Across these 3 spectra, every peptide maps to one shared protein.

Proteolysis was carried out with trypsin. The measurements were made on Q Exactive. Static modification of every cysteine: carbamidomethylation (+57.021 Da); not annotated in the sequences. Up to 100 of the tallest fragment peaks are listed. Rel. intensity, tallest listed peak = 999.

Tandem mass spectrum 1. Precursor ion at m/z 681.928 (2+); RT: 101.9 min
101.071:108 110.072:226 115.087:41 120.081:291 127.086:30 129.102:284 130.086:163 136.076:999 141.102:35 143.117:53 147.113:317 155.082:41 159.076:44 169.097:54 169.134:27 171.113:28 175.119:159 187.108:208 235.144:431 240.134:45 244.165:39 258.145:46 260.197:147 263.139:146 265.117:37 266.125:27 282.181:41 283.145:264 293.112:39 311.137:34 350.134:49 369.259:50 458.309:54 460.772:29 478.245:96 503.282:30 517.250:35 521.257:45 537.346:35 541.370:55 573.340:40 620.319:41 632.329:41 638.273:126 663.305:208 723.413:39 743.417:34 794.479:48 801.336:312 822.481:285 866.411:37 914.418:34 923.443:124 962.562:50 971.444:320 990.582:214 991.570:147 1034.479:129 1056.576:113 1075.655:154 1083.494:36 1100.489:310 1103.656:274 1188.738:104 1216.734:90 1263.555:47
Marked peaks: 147.113 y_1, 260.197 y_2, 541.370 y_5, 369.259 b_3, 537.346 b_5, 723.413 b_7, 822.481 b_8, 990.582 b_10, 1103.656 b_11, 1216.734 b_12, 129.102 y_1-18, 130.086 y_1-17, 1075.655 a_11, 1188.738 a_12, 282.181 internal PAL
Sequence: VLRPAEGVPALLK - firm
Likely also present: VYEGLYCMATR, charge 2, m/z 681.81; its peaks: 175.119 y_1, 263.139 b_2, 478.245 y_4, 638.273 y_5, 801.336 y_6, 914.418 y_7, 971.444 y_8, 1100.489 y_9, 1263.555 y_10

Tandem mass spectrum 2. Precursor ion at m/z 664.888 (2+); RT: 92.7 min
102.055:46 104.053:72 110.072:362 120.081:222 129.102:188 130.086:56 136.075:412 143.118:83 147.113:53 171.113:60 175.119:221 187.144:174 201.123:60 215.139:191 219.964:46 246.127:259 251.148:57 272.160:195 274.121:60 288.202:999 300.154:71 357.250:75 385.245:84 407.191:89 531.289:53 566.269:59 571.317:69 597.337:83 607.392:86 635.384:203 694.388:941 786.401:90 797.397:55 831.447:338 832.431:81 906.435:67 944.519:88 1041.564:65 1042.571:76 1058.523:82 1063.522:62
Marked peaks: 175.119 y_1, 288.202 y_2, 597.337 y_5, 694.388 y_6, 831.447 y_7, 215.139 b_2, 272.160 b_3, 385.245 b_4, 635.384 b_6, 1041.564 b_10, 187.144 a_2, 357.250 a_4, 607.392 a_6, 143.118 internal IG-28, 171.113 internal IG, 251.148 internal IH, 407.191 internal PPPD, 110.072 imm H, 1042.571 b_10 isotope
Sequence: TIGIIHPPPDIR - firm

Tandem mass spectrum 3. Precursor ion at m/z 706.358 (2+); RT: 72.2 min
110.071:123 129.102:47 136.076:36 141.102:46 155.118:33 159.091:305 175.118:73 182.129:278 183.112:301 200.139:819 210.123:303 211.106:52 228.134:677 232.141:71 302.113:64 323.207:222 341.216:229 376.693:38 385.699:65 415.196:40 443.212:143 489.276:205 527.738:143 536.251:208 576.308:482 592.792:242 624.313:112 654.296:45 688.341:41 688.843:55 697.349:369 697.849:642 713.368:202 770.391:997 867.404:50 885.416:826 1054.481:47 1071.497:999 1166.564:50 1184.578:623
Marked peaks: 175.118 y_1, 232.141 y_2, 489.276 y_5, 576.308 y_6, 713.368 y_7, 770.391 y_8, 385.699 y_8(2+), 885.416 y_9, 443.212 y_9(2+), 1071.497 y_10, 536.251 y_10(2+), 1184.578 y_11, 592.792 y_11(2+), 228.134 b_2, 341.216 b_3, 376.693 y_8-18(2+), 867.404 y_9-18, 527.738 y_10-17(2+), 1166.564 y_11-18, 210.123 b_2-18, 211.106 b_2-17, 323.207 b_3-18, 624.313 b_5-18, 200.139 a_2, 697.349 precursor-18(2+), 697.849 precursor-17(2+), 302.113 internal WD, 415.196 internal IWD, 110.071 imm H, 159.091 imm W
Sequence: QVIWDGHSGSIGR - firm

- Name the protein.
  Splicing factor 3A subunit 1 (SHCRBa_261_O20_F_270, A0A059Q077, Saccharum hybrid).

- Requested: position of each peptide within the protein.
  TIGIIHPPPDIR (55-66), VLRPAEGVPALLK (253-265), QVIWDGHSGSIGR (518-530).

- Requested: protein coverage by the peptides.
  Covered: 38 of 802 residues = 5%.